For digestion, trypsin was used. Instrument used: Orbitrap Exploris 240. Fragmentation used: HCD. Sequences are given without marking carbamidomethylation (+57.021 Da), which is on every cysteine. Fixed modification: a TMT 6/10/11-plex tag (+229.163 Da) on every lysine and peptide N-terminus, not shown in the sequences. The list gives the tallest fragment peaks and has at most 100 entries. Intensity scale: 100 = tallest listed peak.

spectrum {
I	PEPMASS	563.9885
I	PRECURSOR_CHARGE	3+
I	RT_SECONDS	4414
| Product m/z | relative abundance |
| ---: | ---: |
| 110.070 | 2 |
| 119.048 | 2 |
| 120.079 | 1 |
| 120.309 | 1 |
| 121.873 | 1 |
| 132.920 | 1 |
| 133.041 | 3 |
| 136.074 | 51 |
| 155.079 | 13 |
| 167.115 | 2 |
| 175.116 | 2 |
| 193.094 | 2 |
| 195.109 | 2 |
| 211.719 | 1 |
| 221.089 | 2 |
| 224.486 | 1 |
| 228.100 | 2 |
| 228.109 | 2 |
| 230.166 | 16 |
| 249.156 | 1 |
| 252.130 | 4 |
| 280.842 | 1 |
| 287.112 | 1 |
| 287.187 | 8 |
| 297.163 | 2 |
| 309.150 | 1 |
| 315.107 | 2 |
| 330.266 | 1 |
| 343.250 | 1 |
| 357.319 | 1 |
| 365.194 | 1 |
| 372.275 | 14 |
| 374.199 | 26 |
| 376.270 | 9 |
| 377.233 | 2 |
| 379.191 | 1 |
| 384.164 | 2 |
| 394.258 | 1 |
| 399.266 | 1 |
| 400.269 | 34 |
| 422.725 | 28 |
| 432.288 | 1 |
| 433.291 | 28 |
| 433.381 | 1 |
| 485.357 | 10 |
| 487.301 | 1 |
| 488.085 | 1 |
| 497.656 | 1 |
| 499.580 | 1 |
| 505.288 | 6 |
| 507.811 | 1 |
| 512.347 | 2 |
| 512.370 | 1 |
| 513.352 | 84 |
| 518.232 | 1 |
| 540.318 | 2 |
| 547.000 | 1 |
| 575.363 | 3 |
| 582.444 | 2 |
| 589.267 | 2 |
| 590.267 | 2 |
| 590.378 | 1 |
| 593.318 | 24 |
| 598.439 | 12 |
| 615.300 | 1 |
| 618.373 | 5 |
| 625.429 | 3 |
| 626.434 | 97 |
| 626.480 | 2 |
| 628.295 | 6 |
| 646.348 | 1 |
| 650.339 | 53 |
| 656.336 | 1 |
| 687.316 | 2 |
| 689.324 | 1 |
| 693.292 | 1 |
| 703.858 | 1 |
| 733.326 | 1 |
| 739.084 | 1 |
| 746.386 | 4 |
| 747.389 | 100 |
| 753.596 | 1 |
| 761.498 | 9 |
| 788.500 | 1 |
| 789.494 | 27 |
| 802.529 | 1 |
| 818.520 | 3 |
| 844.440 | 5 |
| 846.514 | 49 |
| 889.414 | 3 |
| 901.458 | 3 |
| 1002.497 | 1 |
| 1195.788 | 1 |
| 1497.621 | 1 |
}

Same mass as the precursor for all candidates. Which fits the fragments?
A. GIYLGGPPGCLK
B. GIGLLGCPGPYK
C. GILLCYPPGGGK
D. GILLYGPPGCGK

GILLYGPPGCGK, option D.

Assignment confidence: 99%
Peak assignments: 376.270 y1; 433.291 y2; 593.318 y3; 297.163 y3++; 650.339 y4; 747.389 y5; 374.199 y5++; 844.440 y6; 422.725 y6++; 901.458 y7; 287.187 b1; 400.269 b2; 513.352 b3; 626.434 b4; 789.494 b5; 846.514 b6; 372.275 a2; 485.357 a3; 598.439 a4; 761.498 a5; 818.520 a6; 155.079 int. GP; 167.115 int. PP-CO; 193.094 int. YG-CO; 195.109 int. PP; 221.089 int. YG; 252.130 int. GPP; 309.150 int. GPPG; 315.107 int. PGC; 133.041 immonium C(cam); 136.074 immonium Y; 230.166 intact tag